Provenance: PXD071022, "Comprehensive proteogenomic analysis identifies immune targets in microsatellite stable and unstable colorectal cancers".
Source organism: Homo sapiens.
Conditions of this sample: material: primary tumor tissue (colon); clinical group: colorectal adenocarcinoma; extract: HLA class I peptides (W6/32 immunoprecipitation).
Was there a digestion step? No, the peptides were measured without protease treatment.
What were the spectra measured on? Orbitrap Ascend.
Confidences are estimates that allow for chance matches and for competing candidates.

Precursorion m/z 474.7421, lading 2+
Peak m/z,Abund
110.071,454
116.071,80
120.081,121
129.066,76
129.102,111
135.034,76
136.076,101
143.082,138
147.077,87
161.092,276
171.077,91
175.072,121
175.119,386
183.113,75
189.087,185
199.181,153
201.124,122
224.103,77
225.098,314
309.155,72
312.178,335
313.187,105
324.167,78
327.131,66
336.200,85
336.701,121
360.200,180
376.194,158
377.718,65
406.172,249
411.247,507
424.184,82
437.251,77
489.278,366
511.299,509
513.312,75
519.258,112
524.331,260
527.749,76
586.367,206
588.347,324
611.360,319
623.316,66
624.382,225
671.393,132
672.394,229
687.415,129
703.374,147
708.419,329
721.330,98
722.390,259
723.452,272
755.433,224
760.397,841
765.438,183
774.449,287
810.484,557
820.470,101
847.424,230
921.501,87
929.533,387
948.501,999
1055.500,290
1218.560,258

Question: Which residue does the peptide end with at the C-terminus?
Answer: It is arginine (R).

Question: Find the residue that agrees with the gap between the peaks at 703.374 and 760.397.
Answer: The match is glycine (G): gap 57.023, residue mass 57.021.

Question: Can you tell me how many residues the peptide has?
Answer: 9 amino acid residues.

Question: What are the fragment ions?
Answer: 175.119 = y1; 376.194 = y3; 489.278 = y4; 588.347 = y5; 703.374 = y6; 760.397 = y7; 847.424 = y8; 189.087 = b2; 171.077 = b2-18; 161.092 = a2

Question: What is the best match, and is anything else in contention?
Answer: TSGDVLSNR [firm]